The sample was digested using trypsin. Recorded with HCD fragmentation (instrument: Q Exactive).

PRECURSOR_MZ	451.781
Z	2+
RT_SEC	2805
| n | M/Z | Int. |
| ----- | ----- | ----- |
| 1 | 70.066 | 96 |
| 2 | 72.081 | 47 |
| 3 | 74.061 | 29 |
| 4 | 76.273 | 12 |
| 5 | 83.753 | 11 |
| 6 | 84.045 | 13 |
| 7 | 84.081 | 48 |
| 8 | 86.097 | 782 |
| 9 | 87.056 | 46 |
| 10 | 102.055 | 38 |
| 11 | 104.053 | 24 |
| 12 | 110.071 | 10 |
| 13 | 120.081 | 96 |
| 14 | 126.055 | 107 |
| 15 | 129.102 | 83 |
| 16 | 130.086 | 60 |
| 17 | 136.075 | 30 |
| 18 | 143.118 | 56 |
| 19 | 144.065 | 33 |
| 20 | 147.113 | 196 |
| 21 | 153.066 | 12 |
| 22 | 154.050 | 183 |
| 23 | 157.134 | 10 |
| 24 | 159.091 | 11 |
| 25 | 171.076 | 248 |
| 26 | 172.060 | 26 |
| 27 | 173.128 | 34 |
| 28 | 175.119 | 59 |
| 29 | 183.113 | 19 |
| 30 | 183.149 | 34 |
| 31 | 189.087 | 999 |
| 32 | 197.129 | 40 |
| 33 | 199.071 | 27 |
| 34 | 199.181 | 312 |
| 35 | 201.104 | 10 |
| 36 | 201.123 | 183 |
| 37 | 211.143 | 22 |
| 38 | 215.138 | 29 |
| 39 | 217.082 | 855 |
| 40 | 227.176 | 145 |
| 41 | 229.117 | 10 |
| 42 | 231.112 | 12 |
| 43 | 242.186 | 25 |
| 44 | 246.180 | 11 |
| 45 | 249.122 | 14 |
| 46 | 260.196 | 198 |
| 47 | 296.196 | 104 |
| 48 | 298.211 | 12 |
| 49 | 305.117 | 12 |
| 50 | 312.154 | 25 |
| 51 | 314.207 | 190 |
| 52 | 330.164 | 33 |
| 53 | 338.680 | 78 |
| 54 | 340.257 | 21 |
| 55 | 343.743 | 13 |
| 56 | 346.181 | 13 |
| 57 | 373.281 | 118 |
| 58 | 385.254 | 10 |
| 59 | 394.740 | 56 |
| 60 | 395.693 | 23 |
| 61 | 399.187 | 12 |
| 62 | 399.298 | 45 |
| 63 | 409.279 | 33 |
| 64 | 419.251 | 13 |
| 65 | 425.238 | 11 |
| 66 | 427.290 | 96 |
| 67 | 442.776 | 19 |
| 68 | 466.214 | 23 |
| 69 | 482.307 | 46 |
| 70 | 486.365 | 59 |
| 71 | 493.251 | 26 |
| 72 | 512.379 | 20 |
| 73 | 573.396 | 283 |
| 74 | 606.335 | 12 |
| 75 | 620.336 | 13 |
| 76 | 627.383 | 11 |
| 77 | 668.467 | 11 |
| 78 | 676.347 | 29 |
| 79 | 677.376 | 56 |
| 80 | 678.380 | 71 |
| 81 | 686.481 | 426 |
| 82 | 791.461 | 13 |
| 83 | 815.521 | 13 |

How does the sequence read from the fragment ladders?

The precursor, m/z 451.781 with charge state 2+, has neutral mass 901.547 Da.

y series, reading in from the C-terminus, initial value water plus a proton (19.018):
y1 147.113: +128.095 = K
y2 260.196: +113.083 = L/I
y3 373.281: +113.085 = L/I
y4 486.365: +113.084 = L/I
y5 573.396: +87.031 = S
y6 686.481: +113.085 = L/I
y7 815.521: +129.040 = E
From the last y ion to the whole peptide (MH+): 87.03 = S

b series, read from the N-terminus, starting from a proton (1.007):
b2 217.082: +216.075 = a gap that could be D + T, or E + S
b3 330.164: +113.082 = L/I

The peptide SELSLLLK is the match, with a theoretical mass of 901.548 Da. Telling L from I takes more than these masses.

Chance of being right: 99%
Peak identities:
a2 189.087
b2 217.082
immonium L/I 86.097
y6 686.481
int LL-CO 199.181
y5 573.396
y2 260.196
y1 147.113
int LSL 314.207
int LS 201.123
int LL 227.176
y3 373.281
int LSL-H2O 296.196
int LSLL 427.290
y1-H2O 129.102
y1-NH3 130.086
y4 486.365
immonium K-NH3 84.081
immonium E 102.055
int LS-CO 173.128
b3 330.164
b2-H2O 199.071
b3-H2O 312.154
y2-H2O 242.186
int LLL 340.257
p-H2O 2+ 442.776
int LS-H2O 183.113
immonium E-H2O 84.045
y6 2+ 343.743
y7 815.521
b4-H2O 399.187
y6-H2O 668.467